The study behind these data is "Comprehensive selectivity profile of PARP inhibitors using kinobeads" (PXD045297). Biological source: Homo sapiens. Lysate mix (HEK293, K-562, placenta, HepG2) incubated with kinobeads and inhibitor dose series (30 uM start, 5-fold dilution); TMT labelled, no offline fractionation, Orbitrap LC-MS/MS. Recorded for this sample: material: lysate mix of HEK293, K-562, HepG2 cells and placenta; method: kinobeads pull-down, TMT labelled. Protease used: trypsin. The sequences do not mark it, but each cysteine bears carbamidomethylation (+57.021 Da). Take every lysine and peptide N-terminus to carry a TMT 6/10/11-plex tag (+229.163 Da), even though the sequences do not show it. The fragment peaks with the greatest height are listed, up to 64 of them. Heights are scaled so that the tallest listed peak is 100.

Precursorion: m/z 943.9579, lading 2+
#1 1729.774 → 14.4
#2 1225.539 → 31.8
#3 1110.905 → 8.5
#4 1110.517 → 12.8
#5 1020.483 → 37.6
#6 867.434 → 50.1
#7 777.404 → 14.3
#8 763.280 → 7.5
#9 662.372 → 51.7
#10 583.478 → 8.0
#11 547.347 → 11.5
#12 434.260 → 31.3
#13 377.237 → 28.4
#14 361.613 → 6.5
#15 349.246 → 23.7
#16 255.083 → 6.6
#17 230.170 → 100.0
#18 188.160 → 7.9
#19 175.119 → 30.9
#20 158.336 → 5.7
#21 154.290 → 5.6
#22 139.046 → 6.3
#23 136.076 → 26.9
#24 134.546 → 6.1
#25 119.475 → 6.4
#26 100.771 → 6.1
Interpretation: FGIDDQDYQNSVTR [confident, 99%]
Elemental formula: C78[13C]4H124N21[15N]O29; Calculated monoisotopic mass: 1885.9009 Da; Precursor error: +0.2 ppm; Intensity explained: 83%; Bonds covered: 7 of 13; Protein match: Phosphatidylinositol 5-phosphate 4-kinase type-2 beta (PIP4K2B, P78356); Stretches of unproven order: Q6-D7, Y8-T13
What each peak is:
#1 1729.774 → 14.4 unassigned
#2 1225.539 → 31.8 y_10
#3 1110.905 → 8.5 unassigned
#4 1110.517 → 12.8 y_9
#5 1020.483 → 37.6 b_7
#6 867.434 → 50.1 y_7
#7 777.404 → 14.3 b_5
#8 763.280 → 7.5 unassigned
#9 662.372 → 51.7 b_4
#10 583.478 → 8.0 unassigned
#11 547.347 → 11.5 b_3
#12 434.260 → 31.3 b_2
#13 377.237 → 28.4 b_1
#14 361.613 → 6.5 unassigned
#15 349.246 → 23.7 a_1
#16 255.083 → 6.6 unassigned
#17 230.170 → 100.0 cleaved tag
#18 188.160 → 7.9 unassigned
#19 175.119 → 30.9 y_1
#20 158.336 → 5.7 unassigned
#21 154.290 → 5.6 unassigned
#22 139.046 → 6.3 unassigned
#23 136.076 → 26.9 immonium Y
#24 134.546 → 6.1 unassigned
#25 119.475 → 6.4 unassigned
#26 100.771 → 6.1 unassigned